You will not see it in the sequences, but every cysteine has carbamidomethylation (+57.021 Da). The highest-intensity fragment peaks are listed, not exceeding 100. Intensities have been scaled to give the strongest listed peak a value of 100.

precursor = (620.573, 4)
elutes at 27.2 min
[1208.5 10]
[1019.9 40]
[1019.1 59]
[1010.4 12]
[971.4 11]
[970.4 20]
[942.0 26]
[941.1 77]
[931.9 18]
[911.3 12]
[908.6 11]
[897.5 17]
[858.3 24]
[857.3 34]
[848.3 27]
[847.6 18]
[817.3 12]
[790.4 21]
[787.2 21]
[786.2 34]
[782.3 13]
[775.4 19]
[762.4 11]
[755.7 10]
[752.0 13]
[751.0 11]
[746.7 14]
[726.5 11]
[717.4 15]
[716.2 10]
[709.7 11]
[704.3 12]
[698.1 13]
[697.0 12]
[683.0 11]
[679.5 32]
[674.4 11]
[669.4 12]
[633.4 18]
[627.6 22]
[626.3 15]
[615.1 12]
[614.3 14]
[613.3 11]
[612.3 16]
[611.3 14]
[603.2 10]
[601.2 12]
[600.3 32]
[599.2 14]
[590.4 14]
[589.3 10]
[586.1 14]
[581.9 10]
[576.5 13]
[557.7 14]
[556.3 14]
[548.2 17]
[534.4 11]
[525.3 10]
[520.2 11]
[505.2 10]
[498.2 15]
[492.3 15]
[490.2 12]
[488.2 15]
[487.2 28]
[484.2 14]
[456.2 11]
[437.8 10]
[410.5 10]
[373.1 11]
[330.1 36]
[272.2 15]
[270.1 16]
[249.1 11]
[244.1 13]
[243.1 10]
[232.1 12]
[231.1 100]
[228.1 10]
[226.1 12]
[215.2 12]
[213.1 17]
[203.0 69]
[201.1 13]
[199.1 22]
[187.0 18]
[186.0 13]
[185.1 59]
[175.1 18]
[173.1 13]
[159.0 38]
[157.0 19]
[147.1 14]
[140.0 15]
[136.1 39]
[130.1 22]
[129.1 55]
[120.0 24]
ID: TEVIGVSVDSHFTHLAWINTPR (99%)
Elemental formula: C112H171N31O33; Calculated monoisotopic mass: 2478.2656 Da; Share of listed intensity explained: 42%; Source protein: thioredoxin-dependent peroxiredoxin (Prx4, Q9V3Q4); Precursor neutral mass: 2478.263 Da; Order taken from the database: T1-E2, G5-V6, S10-F12, T13-H14
Annotated peaks: 175.1 (y(1)) | 272.2 (y(2)) | 373.1 (y(3)) | 487.2 (y(4)) | 600.3 (y(5)) | 786.2 (y(6)) | 857.3 (y(7)) | 970.4 (y(8)) | 1208.5 (y(10)) | 790.4 (y(13) 2+) | 848.3 (y(14) 2+) | 897.5 (y(15) 2+) | 941.1 (y(16) 2+) | 1019.1 (y(18) 2+) | 679.5 (y(18) 3+) | 231.1 (b(2)) | 330.1 (b(3)) | 599.2 (b(6)) | 847.6 (b(16) 2+) | 157.0 (y(1)-H2O) | 203.0 (a(2)) | 120.0 (imm(F)) | 159.0 (imm(W)) | 601.2 (y(5) M+1) | 787.2 (y(6) M+1) | 858.3 (y(7) M+1) | 971.4 (y(8) M+1)

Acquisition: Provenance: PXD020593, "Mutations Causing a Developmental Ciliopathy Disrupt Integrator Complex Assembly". The study covers Drosophila melanogaster and Homo sapiens. Recorded for this sample: strain: S2. The enzyme used for digestion was trypsin. Instrument used: Orbitrap Fusion. Low-resolution MS/MS; allow 0.5 m/z on fragment masses.